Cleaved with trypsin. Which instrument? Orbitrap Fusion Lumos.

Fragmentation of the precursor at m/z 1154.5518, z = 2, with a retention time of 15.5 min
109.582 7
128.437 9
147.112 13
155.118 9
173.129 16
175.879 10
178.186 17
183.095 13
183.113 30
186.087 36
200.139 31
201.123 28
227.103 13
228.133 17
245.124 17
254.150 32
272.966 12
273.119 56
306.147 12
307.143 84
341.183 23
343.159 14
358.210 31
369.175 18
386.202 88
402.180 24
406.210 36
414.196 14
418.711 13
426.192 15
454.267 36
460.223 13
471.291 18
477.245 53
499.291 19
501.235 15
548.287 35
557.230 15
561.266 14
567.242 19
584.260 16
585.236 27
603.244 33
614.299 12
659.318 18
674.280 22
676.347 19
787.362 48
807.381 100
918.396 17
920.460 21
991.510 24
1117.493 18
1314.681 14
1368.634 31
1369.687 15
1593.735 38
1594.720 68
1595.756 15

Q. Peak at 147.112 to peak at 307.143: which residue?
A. Subtraction gives 160.031, which matches the residue mass of cysteine (C) with carbamidomethylation (160.031).

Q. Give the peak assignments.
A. 147.112 -> y1, 307.143 -> y2, 406.210 -> y3, 477.245 -> y4, 548.287 -> y5, 676.347 -> y6, 807.381 -> y7, 920.460 -> y8, 991.510 -> y9, 1593.735 -> y15, 201.123 -> b2, 386.202 -> b4, 499.291 -> b5, 460.223 -> y4-NH3, 659.318 -> y6-NH3, 183.113 -> b2-H2O, 254.150 -> b3-H2O, 369.175 -> b4-NH3, 173.129 -> a2, 358.210 -> a4, 471.291 -> a5, 186.087 -> internal AN, 200.139 -> internal NI-CO, 227.103 -> internal PE, 228.133 -> internal NI, 273.119 -> internal SAN, 343.159 -> internal NID, 402.180 -> internal MQAA, 414.196 -> internal ANID

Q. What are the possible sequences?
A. ISANIDTPEGGFDAIMQAAVC[Carbamidomethyl]K, 99%

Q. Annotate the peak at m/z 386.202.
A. The identity of the m/z 386.202 peak is b4: the first 4 residues (ISAN), charge 1+.

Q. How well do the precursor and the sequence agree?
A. From the calculated m/z, 1154.5510, an error of +0.7 ppm follows.

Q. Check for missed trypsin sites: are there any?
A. None present.

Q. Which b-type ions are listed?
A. b2, b4 and b5.